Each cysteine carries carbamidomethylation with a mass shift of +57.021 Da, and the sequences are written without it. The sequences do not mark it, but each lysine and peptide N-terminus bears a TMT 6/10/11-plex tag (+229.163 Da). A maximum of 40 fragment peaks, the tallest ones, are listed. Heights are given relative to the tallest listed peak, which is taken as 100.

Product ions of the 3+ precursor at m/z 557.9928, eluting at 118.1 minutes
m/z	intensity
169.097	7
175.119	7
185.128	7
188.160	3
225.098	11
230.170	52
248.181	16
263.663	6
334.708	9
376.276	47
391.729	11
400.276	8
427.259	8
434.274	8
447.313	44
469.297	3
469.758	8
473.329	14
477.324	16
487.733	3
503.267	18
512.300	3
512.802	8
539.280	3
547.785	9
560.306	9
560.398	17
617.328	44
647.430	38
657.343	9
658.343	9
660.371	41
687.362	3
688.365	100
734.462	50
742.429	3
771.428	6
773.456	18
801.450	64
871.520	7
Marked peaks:
| m/z | ion |
|---|---|
| 376.276 | y1 +K |
| 447.313 | y2 +A |
| 560.398 | y3 +I |
| 647.430 | y4 +S |
| 734.462 | y5 +S |
| 871.520 | y6 +H |
| 400.276 | b2 +GL |
| 560.306 | b3 +C |
| 617.328 | b4 +G |
| 688.365 | b5 +A |
| 801.450 | b6 +I |
| 469.758 | b7(2+) +H |
| 427.259 | y6-H2O(2+) |
| 547.785 | b9-H2O(2+) |
| 660.371 | a5 |
| 773.456 | a6 |
| 185.128 | AI internal |
| 225.098 | HS internal |
| 230.170 | cleaved tag |
Peptide call: GLCGAIHSSIAK 0.99
Modifications: only the fixed ones
Elemental formula: C67[13C]8H128N18[15N]2O20S
Monoisotopic mass: 1670.9544 Da
Error: +1.3 ppm
Explained intensity: 78%
Backbone bonds with an ion: 10 of 11
Organism: Homo sapiens
Observed mass: 1670.957 Da
Residues the ladder does not order: G1-L2

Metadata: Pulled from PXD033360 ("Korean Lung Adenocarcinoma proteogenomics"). This one is from Homo sapiens. Recorded for this sample: material: lung tissue; clinical group: never-smoker lung adenocarcinoma without EGFR or ALK alteration; extract: tryptic peptides, high-pH reversed-phase fraction, global proteome; fraction: 16. Enzymatic digestion was performed using trypsin. Peptides were fragmented with HCD and the spectra were recorded on Q Exactive.